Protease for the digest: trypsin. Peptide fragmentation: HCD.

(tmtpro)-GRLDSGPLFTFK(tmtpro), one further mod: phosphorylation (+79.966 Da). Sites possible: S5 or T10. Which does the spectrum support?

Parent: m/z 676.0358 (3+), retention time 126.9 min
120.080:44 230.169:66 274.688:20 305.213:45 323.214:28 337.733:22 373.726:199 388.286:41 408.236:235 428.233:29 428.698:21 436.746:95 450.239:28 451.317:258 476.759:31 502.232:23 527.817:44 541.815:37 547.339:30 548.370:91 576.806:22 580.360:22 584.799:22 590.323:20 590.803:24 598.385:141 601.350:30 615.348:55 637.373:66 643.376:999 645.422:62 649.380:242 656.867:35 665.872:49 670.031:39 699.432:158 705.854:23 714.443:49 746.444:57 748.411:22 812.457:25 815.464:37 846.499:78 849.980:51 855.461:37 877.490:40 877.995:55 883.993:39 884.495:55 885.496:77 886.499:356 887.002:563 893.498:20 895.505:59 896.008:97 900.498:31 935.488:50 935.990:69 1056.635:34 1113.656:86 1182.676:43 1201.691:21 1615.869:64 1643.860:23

S5 accounts for y(3) at 699.432, y(4) at 846.499 and y(7) at 1113.656, which T10 cannot do. Position of the modification: S5. Written out: (tmtpro)-GRLDS(ph)GPLFTFK(tmtpro).

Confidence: very strong, 99%
Ion assignments: 643.38 is precursor-H3PO4 3+; 451.32 is y(1); 408.24 is b(5)-H3PO4 2+; 373.73 is b(4) 2+; 699.43 is y(3); 598.39 is y(2); 436.75 is b(6)-H3PO4 2+; 1113.66 is y(7); 846.50 is y(4); 746.44 is b(4); 615.35 is b(9)-H3PO4 2+; 665.87 is b(10)-H3PO4 2+; 305.21 is whole tag; 120.08 is imm(F); 1182.68 is y(8)-H3PO4; 670.03 is precursor-H2O 3+; 541.82 is b(8)-H3PO4 2+; 815.46 is b(5)-H3PO4; 1056.64 is y(6); 590.80 is b(8) 2+; 705.85 is b(10)-H2O 2+